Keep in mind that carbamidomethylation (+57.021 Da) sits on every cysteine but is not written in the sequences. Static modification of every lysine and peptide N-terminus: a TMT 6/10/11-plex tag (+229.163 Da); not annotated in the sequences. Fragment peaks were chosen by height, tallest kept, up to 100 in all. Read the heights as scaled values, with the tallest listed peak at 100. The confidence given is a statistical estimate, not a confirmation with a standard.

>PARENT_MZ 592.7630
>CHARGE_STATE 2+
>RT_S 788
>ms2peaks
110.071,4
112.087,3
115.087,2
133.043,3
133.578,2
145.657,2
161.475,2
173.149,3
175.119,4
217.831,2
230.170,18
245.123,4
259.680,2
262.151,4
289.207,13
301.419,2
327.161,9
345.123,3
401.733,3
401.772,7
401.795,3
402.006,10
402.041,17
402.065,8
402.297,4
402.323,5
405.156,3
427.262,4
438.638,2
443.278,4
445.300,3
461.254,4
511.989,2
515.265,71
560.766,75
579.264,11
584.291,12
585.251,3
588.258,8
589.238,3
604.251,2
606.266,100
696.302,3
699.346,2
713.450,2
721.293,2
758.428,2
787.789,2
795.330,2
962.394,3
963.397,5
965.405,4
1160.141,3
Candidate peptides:
* SM[Oxidation]DPSCSR (prob. 0.90)
Monoisotopic mass: 1183.5164 Da
Explained intensity: 69%
Bond coverage: 4 of 7
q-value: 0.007
Neutral mass: 1183.511 Da
Order taken from the database: S1-M2, P4-C6
Labelled peaks:
- y(1), 175.119
- y(2), 262.151
- y(5), 606.266
- y(6), 721.293
- b(3), 579.264
- y(2)-NH3, 245.123
- y(3)-NH3, 405.156
- y(5)-H2O, 588.258
- y(5)-NH3, 589.238
- b(3)-CH4SO, 515.265
- b(5)-CH4SO, 699.346
- a(1), 289.207
- prec-CH4SO²⁺, 560.766
- internal PSC, 345.123
- imm. R-NH3, 112.087
- imm. C(cam), 133.043
- intact tag, 230.170

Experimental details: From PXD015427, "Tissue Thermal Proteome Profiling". The sample derives from Rattus norvegicus. Cleaved with trypsin. The mass spectrometer used was Q Exactive, with HCD as the fragmentation method.